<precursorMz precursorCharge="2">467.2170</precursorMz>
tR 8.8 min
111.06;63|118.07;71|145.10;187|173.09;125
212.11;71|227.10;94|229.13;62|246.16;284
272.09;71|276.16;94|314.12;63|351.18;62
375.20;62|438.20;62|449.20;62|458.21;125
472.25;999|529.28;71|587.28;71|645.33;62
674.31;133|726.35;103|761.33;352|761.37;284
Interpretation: TASSDPEAR, very high
Mods: none
Elemental formula: C36H60N12O17
Theoretical neutral mass: 932.4199 Da
Precursor mass error: -0.5 ppm
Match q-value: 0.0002
Measured neutral mass: 932.419 Da
Order taken from the database: T1-A2, A8-R9
Matched peaks: 145.10 is a2, 173.09 is b2, 227.10 is int PE, 229.13 is y2-NH3, 246.16 is y2, 375.20 is y3, 458.21 is precursor-H2O++, 472.25 is y4, 587.28 is y5, 674.31 is y6, 761.33 is y7

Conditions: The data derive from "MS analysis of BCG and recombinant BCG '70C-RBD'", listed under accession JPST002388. The sample: organism: Mycobacterium bovis BCG; medium: Sauton medium; extract: SDS-PAGE gel band, in-gel trypsin digest. Proteins were proteolysed with trypsin. Instrument of acquisition: TripleTOF 5600.